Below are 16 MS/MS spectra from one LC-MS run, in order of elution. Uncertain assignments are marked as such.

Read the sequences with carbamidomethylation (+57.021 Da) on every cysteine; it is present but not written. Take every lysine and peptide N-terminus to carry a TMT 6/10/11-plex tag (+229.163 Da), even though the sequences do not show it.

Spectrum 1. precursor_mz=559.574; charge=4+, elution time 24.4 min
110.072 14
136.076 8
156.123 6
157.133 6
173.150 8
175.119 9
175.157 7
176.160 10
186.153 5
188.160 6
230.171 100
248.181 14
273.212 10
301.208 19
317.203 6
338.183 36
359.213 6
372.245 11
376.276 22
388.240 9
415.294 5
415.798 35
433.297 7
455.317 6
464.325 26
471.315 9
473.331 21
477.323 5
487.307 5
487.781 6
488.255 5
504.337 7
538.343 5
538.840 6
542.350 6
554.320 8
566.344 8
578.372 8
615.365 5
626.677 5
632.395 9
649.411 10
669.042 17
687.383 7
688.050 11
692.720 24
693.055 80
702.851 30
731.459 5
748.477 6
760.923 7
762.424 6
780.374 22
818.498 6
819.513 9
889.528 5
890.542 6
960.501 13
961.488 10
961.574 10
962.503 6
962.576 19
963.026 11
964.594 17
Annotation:
intact tag	230.171
y3^2	415.798
b8^2	702.851
y1	376.276
y2	473.331
y6^2	566.344
y2-18	455.317
b4^2	487.781
b1	359.213
b2	488.255
Possible sequences:
1) EEKEEGEDKPK isolated at M+1 99%
Molecular formula: C86[13C]16H168N18[15N]4O32
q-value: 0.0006
Precursor neutral mass: 2234.267 Da (M+1 peak)
Stretches of unproven order: K3-E4, G6-D8

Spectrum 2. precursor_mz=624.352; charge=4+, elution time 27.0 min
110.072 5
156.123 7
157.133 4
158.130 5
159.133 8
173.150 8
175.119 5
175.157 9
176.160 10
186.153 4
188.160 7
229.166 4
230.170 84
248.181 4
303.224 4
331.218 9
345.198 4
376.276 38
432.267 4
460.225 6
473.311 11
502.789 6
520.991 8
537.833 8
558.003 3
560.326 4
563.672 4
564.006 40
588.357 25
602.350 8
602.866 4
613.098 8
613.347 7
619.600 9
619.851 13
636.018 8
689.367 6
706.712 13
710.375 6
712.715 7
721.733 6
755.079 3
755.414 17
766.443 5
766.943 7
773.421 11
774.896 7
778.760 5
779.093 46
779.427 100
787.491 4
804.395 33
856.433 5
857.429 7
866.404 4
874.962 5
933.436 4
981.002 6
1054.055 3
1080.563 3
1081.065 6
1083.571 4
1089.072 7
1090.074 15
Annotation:
intact tag	230.170
y8^3	564.006
y1	376.276
b5	804.395
y3	588.357
b12^3	706.712
precursor-17^4	619.851
y4^2	473.311
precursor-18^4	619.600
b1	331.218
b10^3	636.018
y5^2	537.833
y6^2	602.350
y7^3	520.991
b9^2	774.896
b8^2	710.375
b4	689.367
y12^3	721.733
a1	303.224
b6	933.436
b2	432.267
b3	560.326
Possible sequences:
1) TTQEDEKEEKPDK isolated at M+1 99%
Molecular formula: C96[13C]16H185N21[15N]4O37
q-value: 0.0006
Precursor neutral mass: 2493.379 Da (M+1 peak)
Stretches of unproven order: P11-D12

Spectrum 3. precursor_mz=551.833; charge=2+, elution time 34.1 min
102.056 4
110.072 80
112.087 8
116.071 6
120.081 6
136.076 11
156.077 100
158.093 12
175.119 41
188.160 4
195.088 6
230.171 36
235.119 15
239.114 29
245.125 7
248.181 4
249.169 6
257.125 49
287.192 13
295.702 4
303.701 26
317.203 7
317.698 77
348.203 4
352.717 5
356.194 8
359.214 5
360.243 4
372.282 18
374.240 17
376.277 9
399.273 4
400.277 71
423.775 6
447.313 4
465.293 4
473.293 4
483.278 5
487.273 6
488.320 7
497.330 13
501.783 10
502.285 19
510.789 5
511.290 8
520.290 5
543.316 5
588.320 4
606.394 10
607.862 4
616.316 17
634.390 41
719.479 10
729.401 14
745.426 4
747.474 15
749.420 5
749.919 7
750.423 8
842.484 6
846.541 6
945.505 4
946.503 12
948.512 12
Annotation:
y1	156.077
imm H	110.072
b4^2	317.698
b2	400.277
y2	257.125
b4	634.390
intact tag	230.171
y2-18	239.114
a2	372.282
b5^2	374.240
b5	747.474
internal-PH	235.119
b1	287.192
b3	497.330
a5	719.479
a4	606.394
y3	356.194
b6^2	423.775
b6	846.541
precursor-17^2	543.316
internal-IPH	348.203
b7-18^2	465.293
Possible sequences:
1) GIPHLVTH 99%
Molecular formula: C48[13C]4H84N13[15N]O12
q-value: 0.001
Precursor neutral mass: 1101.651 Da
Peptide ends: one end was not made by the enzyme
Stretches of unproven order: none

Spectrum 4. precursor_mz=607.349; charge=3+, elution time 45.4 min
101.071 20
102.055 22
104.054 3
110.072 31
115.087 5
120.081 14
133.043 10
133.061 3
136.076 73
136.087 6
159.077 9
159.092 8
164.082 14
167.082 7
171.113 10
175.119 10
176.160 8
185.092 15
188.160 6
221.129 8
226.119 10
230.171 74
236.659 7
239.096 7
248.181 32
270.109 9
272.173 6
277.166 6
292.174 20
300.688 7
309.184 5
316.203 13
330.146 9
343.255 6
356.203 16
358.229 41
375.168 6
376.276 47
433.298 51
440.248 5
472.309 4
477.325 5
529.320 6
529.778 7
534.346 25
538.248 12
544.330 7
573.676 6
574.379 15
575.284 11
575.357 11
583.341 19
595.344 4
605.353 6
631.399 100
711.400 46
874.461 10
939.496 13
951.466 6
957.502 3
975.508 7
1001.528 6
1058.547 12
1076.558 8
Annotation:
y4	631.399
intact tag	230.171
imm Y	136.076
y2	433.298
y1	376.276
b4	711.400
b1	358.229
y3	534.346
imm Q	101.071
b3	583.341
y4^2	316.203
b7-18	1058.547
b5	874.461
internal-PQ	226.119
internal-TG	159.077
b7	1076.558
b6	975.508
b6-18	957.502
Possible sequences:
1) QPQQYTTIPTGK 99%
Molecular formula: C76[13C]8H136N18[15N]2O24
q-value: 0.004
Precursor neutral mass: 1819.025 Da
Peptide ends: one end was not made by the enzyme
Stretches of unproven order: P2-Q3

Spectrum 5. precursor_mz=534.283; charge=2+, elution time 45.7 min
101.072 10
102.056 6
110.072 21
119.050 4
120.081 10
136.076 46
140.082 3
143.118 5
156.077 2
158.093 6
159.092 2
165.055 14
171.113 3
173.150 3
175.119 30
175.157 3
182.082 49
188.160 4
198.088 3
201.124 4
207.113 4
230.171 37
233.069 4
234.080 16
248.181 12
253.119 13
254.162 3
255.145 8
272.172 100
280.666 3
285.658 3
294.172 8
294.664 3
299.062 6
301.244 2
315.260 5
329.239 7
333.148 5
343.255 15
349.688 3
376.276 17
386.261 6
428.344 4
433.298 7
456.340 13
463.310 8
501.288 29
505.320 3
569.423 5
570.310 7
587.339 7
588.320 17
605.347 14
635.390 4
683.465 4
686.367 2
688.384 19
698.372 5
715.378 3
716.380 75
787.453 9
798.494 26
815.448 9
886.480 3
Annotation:
b5	716.380
y1	182.082
imm Y	136.076
intact tag	230.171
b3	501.288
a5	688.384
b4	588.320
y2	253.119
imm Q	101.072
b6	815.448
a6	787.453
b1	329.239
b4-18	570.310
b2	386.261
b5-18	698.372
b7	886.480
a1	301.244
Possible sequences:
1) VGDSQVAY 99%
Molecular formula: C44[13C]4H75N10[15N]O16
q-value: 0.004
Precursor neutral mass: 1066.551 Da
Peptide ends: one end was not made by the enzyme
Stretches of unproven order: none

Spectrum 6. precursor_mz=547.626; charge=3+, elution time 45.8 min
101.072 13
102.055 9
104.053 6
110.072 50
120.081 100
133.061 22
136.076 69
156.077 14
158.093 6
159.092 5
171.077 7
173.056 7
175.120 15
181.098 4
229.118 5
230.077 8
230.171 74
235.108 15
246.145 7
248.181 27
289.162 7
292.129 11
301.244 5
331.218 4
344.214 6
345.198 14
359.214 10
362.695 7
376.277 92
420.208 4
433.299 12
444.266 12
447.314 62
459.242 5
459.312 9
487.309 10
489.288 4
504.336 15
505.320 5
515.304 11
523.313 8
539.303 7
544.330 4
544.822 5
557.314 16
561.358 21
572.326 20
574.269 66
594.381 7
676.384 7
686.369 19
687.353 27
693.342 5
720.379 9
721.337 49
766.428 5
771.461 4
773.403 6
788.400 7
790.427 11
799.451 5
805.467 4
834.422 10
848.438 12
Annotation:
imm F	120.081
y1	376.277
intact tag	230.171
y2	447.314
b5	687.353
b4	572.326
b1	345.198
b2	444.266
b3	515.304
a3	487.309
b6	788.400
y3	594.381
y5	766.428
a4	544.330
Possible sequences:
1) DVAGDTSGN(deam)FAK 90%
Molecular formula: C65[13C]8H115N15[15N]2O25
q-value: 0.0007
Precursor neutral mass: 1639.856 Da
Stretches of unproven order: G8-N9

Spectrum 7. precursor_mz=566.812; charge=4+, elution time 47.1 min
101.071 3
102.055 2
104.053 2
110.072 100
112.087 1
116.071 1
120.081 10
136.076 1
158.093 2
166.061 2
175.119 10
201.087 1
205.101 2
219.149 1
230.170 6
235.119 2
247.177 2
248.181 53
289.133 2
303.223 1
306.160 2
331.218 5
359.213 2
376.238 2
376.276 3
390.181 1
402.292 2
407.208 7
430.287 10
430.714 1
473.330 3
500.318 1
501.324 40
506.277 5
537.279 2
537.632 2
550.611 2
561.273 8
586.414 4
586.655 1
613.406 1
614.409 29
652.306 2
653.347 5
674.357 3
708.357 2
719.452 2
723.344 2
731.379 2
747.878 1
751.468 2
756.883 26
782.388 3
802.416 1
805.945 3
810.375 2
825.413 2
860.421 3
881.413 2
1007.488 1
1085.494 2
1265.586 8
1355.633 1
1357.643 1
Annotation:
imm F	120.081
y1	175.119
intact tag	230.170
imm Q	101.071
b6	860.421
y1-17	158.093
imm E	102.055
b5	731.379
imm R-17	112.087
b7	1007.488
Possible sequences:
1) GDVTEEFSTFFQKIR isolated at M+2 55%
2) something else 45%
Precursor neutral mass: 2263.219 Da (M+2 peak)

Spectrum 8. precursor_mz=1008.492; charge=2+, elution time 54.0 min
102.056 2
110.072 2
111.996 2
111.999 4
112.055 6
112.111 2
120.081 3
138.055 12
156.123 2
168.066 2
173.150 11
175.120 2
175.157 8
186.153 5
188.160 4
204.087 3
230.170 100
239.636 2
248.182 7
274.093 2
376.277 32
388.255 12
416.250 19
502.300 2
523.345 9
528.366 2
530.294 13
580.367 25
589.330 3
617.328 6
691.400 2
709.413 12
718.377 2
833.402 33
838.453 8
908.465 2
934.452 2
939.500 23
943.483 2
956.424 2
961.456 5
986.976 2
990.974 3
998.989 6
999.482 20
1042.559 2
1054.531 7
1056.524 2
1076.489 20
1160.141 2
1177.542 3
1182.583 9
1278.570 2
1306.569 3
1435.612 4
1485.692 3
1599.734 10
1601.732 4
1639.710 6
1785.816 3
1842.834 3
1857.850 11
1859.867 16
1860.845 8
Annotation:
intact tag	230.170
b5	833.402
y1	376.277
y3	580.367
y6	939.500
b7	1076.489
precursor-17^2	999.482
b1	416.250
b2	530.294
a1	388.255
y4	709.413
y12	1599.734
y2	523.345
y8	1182.583
y5	838.453
y7	1054.531
b3	617.328
precursor-18^2	998.989
b12	1639.710
b6	961.456
b10	1435.612
a3	589.330
b8	1177.542
b9	1306.569
imm F	120.081
y11	1485.692
b4	718.377
imm E	102.056
a2	502.300
y4-18	691.400
Possible sequences:
1) WNSTDQDTEEGFK isolated at M+1 99%
Molecular formula: C82[13C]8H133N19[15N]2O31
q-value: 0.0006
Precursor neutral mass: 2014.969 Da (M+1 peak)
Stretches of unproven order: none

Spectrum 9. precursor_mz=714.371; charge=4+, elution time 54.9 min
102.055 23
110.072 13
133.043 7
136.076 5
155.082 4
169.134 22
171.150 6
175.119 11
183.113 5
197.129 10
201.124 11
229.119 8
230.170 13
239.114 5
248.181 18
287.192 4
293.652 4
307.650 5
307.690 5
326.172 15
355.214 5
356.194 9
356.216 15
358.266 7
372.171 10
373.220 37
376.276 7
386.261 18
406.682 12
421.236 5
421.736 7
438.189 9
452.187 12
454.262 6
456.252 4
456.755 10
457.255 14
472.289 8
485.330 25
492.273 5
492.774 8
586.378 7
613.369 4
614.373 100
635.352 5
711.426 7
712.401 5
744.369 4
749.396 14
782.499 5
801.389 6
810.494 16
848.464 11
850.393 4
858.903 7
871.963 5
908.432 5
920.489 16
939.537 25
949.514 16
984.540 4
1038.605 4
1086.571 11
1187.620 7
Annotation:
b4	614.373
y3	373.220
b3	485.330
b7	939.537
imm E	102.055
internal-PV-28	169.134
b2	386.261
b6	810.494
y8	949.514
internal-VEP	326.172
y6	749.396
imm H	110.072
intact tag	230.170
internal-TV	201.124
y9	1086.571
y1	175.119
y7	848.464
internal-PV	197.129
y3-17	356.194
internal-VE	229.119
y4	472.289
a4	586.378
y15^2	858.903
b5	711.426
a2	358.266
y10	1187.620
y14^2	801.389
y5	635.352
y3-18	355.214
internal-TV-18	183.113
a6	782.499
imm Y	136.076
internal-TH	239.114
y16^2	908.432
b1	287.192
y13^2	744.369
y15-17^2	850.393
b8	1038.605
Possible sequences:
1) GVVEPVEVVDNGDQTHTVNYVPTR isolated at M+1 99%
Molecular formula: C121[13C]4H198N33[15N]O42
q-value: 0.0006
Precursor neutral mass: 2853.455 Da (M+1 peak)
Stretches of unproven order: G12-Q14, P22-T23

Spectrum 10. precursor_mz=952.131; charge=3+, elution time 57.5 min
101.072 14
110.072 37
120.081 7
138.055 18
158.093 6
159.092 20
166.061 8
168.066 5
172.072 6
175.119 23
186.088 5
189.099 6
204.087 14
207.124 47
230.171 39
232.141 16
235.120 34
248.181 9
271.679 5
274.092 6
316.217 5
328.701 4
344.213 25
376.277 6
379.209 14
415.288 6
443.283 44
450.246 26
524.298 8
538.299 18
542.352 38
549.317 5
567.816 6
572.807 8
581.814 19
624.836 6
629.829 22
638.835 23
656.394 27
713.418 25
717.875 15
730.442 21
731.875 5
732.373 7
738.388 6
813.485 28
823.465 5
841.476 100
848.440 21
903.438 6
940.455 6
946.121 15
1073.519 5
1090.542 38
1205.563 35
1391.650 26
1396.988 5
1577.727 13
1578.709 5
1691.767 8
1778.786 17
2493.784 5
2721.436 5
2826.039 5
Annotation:
b6	841.476
internal-PH-28	207.124
b2	443.283
intact tag	230.171
b3	542.352
y10	1090.542
imm H	110.072
y11	1205.563
internal-PH	235.120
a6	813.485
b4	656.394
y12	1391.650
y4	450.246
b1	344.213
b5	713.418
y1	175.119
b10^2	638.835
b10-18^2	629.829
y8	848.440
imm W	159.092
b9^2	581.814
b8^2	538.299
y2	232.141
precursor-17^3	946.121
y3	379.209
imm Q	101.072
y13	1577.727
y14	1691.767
b9-18^2	572.807
b11^2 13C	732.373
imm F	120.081
y1-17	158.093
a2	415.288
internal-NG	172.072
y5	549.317
y10-17	1073.519
a1	316.217
b11^2	731.875
b6-18	823.465
internal-GQ	186.088
Possible sequences:
1) NVVNGQPHSNWWDNQGNQVAFGR isolated at M+1 99%
Molecular formula: C122[13C]4H182N39[15N]O37
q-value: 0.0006
Precursor neutral mass: 2853.371 Da (M+1 peak)
Stretches of unproven order: P7-H8, N14-Q15, G16-Q18

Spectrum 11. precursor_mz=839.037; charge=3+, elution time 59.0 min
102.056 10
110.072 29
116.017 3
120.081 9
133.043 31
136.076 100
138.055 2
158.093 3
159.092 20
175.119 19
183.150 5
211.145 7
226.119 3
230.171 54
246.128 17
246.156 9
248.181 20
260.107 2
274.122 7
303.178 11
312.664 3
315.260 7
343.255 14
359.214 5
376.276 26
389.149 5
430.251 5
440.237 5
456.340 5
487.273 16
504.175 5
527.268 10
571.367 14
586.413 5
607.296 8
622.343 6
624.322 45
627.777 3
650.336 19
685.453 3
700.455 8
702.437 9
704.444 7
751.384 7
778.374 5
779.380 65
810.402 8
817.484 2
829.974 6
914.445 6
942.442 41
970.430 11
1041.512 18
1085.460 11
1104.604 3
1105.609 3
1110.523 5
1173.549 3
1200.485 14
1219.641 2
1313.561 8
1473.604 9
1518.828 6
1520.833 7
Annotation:
imm Y	136.076
b5	779.380
intact tag	230.171
y5	624.322
b6	942.442
imm C(cam)	133.043
imm H	110.072
imm W	159.092
y1	175.119
b4	650.336
b7	1041.512
internal-CI-28	246.128
b3	487.273
y9	1200.485
y8	1085.460
y7	970.430
y2	303.178
imm E	102.056
y4	527.268
y11	1473.604
y6	810.402
y5-17	607.296
y10	1313.561
a5	751.384
internal-CI	274.122
a6	914.445
a4	622.343
y3	440.237
b1	359.214
internal-CID	389.149
internal-CIDD	504.175
b2	430.251
y1-17	158.093
y5^2	312.664
internal-VC	260.107
Possible sequences:
1) EAGYEYVCIDDCWPSHQR isolated at M+1 90%
Molecular formula: C106[13C]4H157N28[15N]O35S2
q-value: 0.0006
Precursor neutral mass: 2514.089 Da (M+1 peak)
Stretches of unproven order: none

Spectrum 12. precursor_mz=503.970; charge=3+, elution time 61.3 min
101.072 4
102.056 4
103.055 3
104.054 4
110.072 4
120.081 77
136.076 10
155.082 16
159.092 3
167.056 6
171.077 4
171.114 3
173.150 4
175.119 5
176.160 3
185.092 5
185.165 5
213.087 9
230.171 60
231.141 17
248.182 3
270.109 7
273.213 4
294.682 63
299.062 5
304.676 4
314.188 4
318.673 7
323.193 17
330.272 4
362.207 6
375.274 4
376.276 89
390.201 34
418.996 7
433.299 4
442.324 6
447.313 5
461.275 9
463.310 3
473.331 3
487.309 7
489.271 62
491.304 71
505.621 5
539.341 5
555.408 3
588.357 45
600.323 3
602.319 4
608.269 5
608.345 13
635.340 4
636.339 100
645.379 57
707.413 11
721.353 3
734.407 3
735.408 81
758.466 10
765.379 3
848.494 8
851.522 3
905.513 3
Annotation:
b3	636.339
y1	376.276
imm F	120.081
y2	491.304
y3^2	294.682
b2	489.271
intact tag	230.171
y4	645.379
y3	588.357
b1	390.201
y4^2	323.193
internal-GP	155.082
a3	608.345
y5	758.466
a2	461.275
internal-PD	213.087
internal-GPD	270.109
a1	362.207
internal-PD-28	185.092
y4-18^2	314.188
internal-IG	171.114
Possible sequences:
1) CVFIIGPDK isolated at M+3 99%
Molecular formula: C64[13C]8H117N13[15N]2O17S
Precursor neutral mass: 1508.888 Da (M+3 peak)
Stretches of unproven order: none

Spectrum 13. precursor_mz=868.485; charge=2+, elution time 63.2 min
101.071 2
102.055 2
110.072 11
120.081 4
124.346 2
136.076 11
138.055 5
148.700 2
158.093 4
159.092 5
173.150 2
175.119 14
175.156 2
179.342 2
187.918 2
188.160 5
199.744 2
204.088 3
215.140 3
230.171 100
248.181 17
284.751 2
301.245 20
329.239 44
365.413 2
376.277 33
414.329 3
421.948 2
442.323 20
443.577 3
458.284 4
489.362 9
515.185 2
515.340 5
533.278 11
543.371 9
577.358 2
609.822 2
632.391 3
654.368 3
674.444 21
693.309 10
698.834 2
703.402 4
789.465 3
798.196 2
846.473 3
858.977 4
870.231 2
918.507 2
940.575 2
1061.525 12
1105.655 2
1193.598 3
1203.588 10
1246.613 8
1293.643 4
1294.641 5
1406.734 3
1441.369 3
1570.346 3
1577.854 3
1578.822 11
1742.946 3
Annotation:
intact tag	230.171
b1	329.239
y1	376.277
y4	674.444
a1	301.245
b2	442.323
b7	1061.525
b3	543.371
y2	489.362
b9	1246.613
y9 13C	1294.641
imm W	159.092
y9	1293.643
b4	703.402
precursor-18^2	858.977
y10	1406.734
y5	789.465
a2	414.329
imm Q	101.071
Possible sequences:
1) VITCGWDGQIK isolated at M+1 99%
Molecular formula: C72[13C]8H129N17[15N]2O21S
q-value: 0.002
Precursor neutral mass: 1734.955 Da (M+1 peak)
Stretches of unproven order: G5-W6, G8-Q9

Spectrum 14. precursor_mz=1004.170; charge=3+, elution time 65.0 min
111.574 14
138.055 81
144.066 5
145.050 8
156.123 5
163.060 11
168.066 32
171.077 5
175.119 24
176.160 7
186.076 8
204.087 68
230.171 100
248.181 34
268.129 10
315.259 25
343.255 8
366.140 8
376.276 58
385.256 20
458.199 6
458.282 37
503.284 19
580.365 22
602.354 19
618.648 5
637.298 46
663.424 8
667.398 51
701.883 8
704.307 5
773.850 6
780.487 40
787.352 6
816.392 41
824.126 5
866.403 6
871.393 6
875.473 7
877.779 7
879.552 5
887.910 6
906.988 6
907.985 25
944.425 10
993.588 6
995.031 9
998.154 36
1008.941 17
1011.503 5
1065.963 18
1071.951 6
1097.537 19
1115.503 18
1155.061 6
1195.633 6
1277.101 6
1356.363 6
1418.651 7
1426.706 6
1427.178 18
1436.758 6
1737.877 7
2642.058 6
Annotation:
intact tag	230.171
y1	376.276
y4	667.398
b9^2	637.298
b5	816.392
y5	780.487
b2	458.282
precursor-17^3	998.154
a1	315.259
y3	580.365
y18^2	1097.537
b18^2	1115.503
b17^2	1065.963
b16^2	1008.941
b15^2	944.425
b1	343.255
b14-18^2	871.393
b12^2	787.352
y19^2	1155.061
internal-EN(deam)GR	458.199
y7	993.588
y6	879.552
b7-18	1011.503
Possible sequences:
1) IDNEN(deam)GREDGNESVQENVLSGFK isolated at M+1 90%
Molecular formula: C120[13C]8H203N33[15N]2O48
Precursor neutral mass: 3009.488 Da (M+1 peak)
Stretches of unproven order: N3-E4, G6-D9, G10-E12, S13-Q15, G21-F22

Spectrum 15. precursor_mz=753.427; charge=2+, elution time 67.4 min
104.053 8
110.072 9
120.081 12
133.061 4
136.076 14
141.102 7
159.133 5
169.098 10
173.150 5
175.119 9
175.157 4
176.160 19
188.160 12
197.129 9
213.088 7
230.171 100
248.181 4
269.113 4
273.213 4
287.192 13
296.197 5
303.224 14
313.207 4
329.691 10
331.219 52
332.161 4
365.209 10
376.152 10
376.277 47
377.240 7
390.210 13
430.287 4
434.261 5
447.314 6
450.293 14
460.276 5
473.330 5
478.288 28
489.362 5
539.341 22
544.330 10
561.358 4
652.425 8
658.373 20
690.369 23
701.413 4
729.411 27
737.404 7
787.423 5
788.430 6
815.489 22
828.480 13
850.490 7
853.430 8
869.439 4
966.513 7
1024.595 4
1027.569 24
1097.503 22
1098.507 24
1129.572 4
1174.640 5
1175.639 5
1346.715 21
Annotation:
intact tag	230.171
b1	331.219
y1	376.277
b2	478.288
y6	1027.569
b4	690.369
y4	815.489
y2	539.341
a2	450.293
imm Y	136.076
a1	303.224
imm F	120.081
internal-PDY	376.152
y3	652.425
b5	853.430
b6	966.513
b2-18	460.276
y7 13C	1175.639
y7	1174.640
b7	1129.572
Possible sequences:
1) TFPDYLYK isolated at M+1 99%
Molecular formula: C68[13C]8H111N11[15N]2O18
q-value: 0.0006
Precursor neutral mass: 1504.839 Da (M+1 peak)
Stretches of unproven order: P3-D4

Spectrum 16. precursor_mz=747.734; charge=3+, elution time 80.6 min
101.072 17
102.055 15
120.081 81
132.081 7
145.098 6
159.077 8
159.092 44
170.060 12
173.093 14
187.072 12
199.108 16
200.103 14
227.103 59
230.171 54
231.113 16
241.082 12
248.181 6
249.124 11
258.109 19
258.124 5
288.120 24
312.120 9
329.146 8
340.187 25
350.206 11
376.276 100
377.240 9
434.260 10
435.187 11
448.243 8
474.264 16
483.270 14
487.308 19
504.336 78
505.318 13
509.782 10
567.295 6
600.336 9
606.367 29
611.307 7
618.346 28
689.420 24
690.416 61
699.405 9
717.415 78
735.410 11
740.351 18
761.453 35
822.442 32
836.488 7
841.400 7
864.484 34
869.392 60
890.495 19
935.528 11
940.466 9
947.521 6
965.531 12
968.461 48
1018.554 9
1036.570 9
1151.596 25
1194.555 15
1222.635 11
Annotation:
y1	376.276
imm F	120.081
y2	504.336
b5	717.415
y3	690.416
intact tag	230.171
imm W	159.092
y4	761.453
b6	864.484
b4	618.346
b9	1151.596
a5	689.420
internal-TAD	288.120
y2-17	487.308
internal-QE	258.109
y5	890.495
imm Q	101.072
internal-FT-18	231.113
imm E	102.055
internal-AQ	200.103
internal-TA	173.093
b7	965.531
internal-AD	187.072
b10	1222.635
internal-FT	249.124
internal-FTAD	435.187
y6^2	509.782
b2	434.260
y6	1018.554
b4-18	600.336
b8	1036.570
b1	377.240
b5-18	699.405
internal-AQE	329.146
internal-AD-28	159.077
a6	836.488
b7-18	947.521
internal-TA-28	145.098
internal-AW	258.124
Possible sequences:
1) FGPSVFTADAQEAWQK isolated at M+1 99%
Molecular formula: C98[13C]8H156N22[15N]2O29
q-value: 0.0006
Precursor neutral mass: 2240.180 Da (M+1 peak)
Stretches of unproven order: P3-S4

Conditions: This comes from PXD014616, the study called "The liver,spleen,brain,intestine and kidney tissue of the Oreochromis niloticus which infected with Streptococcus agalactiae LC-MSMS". This one is from Oreochromis niloticus niloticus. Experimental condition: fraction: 5. Digestion was done with trypsin. Acquisition details: instrument Q Exactive, fragmentation HCD.